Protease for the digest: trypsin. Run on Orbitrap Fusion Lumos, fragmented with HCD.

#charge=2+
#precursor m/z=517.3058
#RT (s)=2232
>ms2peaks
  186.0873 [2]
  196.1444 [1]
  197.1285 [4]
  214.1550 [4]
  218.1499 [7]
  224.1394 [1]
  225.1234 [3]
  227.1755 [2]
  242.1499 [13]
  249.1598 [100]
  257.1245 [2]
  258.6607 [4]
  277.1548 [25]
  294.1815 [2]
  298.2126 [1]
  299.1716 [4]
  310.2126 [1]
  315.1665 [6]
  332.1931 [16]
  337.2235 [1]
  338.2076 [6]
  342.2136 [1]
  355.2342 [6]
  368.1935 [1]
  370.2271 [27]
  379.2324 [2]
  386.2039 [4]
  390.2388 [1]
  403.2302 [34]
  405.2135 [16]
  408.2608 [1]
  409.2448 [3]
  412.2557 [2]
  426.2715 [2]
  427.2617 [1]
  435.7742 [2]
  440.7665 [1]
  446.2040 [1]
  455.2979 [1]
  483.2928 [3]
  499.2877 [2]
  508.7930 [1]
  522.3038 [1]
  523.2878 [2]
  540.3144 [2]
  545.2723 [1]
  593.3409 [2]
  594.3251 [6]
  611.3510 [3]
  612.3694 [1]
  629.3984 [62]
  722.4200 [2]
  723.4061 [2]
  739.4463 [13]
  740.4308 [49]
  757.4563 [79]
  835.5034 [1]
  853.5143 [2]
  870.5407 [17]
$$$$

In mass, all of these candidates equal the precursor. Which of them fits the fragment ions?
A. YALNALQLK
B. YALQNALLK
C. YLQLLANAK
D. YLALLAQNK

Best fit: C

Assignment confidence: confident
Ion assignments: {"186.0873": "int. AN", "214.1550": "int. LQ-CO", "218.1499": "y2", "227.1755": "int. LL", "242.1499": "int. LQ", "249.1598": "a2", "257.1245": "int. ANA", "258.6607": "y5^2", "277.1548": "b2", "298.2126": "int. LLA", "299.1716": "int. LAN", "315.1665": "y3-NH3", "332.1931": "y3", "355.2342": "int. LQL", "379.2324": "y7^2", "386.2039": "y4-NH3", "403.2302": "y4", "405.2135": "b3", "412.2557": "int. LLAN", "426.2715": "int. QLLA", "427.2617": "y8-NH3^2", "435.7742": "y8^2", "499.2877": "y5-NH3", "508.7930": "p-NH3^2", "612.3694": "y6-NH3", "629.3984": "y6", "740.4308": "y7-NH3", "757.4563": "y7", "853.5143": "y8-NH3", "870.5407": "y8"}